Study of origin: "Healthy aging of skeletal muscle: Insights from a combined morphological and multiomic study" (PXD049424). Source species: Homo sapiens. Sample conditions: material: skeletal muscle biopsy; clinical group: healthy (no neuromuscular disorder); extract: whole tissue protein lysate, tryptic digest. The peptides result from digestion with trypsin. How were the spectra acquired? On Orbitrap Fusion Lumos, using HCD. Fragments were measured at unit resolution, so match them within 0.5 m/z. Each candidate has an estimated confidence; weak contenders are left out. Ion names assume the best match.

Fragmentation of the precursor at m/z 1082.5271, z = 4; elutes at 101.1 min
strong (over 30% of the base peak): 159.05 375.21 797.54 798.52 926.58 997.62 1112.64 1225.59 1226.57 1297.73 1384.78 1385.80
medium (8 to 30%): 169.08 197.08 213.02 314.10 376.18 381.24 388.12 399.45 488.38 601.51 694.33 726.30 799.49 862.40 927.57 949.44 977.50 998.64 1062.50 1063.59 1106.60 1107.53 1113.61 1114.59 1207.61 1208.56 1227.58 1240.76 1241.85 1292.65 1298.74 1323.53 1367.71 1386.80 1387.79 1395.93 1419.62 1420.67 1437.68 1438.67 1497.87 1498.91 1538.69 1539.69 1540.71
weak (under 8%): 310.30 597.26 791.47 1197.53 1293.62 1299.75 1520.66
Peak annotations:
375.21 y3
488.38 y4
601.51 y5
797.54 y7
399.45 y7 2+
926.58 y8
997.62 y9
1112.64 y10
1240.76 y11
1297.73 y12
1384.78 y13
1497.87 y14
949.44 b8
1062.50 b9
1225.59 b10
1437.68 b12
1538.69 b13
1367.71 y13-NH3
314.10 b3-NH3
1207.61 b10-H2O
1419.62 b12-H2O
1420.67 b12-NH3
1520.66 b13-H2O
1197.53 a10
159.05 immonium W
376.18 y3 13C
798.52 y7 13C
927.57 y8 13C
998.64 y9 13C
1063.59 b9 13C
1113.61 y10 13C
1226.57 b10 13C
1241.85 y11 13C
1298.74 y12 13C
1385.80 y13 13C
1438.67 b12 13C
1498.91 y14 13C
1539.69 b13 13C
Match: KSDLFQDDLYPDTPGPEPALEADEWLSGQDAEPVLISLR
Reliability: very likely, 90%
Calculated mass: 4326.0856 Da; Mass error: -1.5 ppm; Bond coverage: 16 of 38; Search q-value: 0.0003; Species: Homo sapiens; Neutral mass: 4326.079 Da; Order not fixed by the main ion series: K1-D8, P11-D12, P14-W25, P33-V34, S37-R39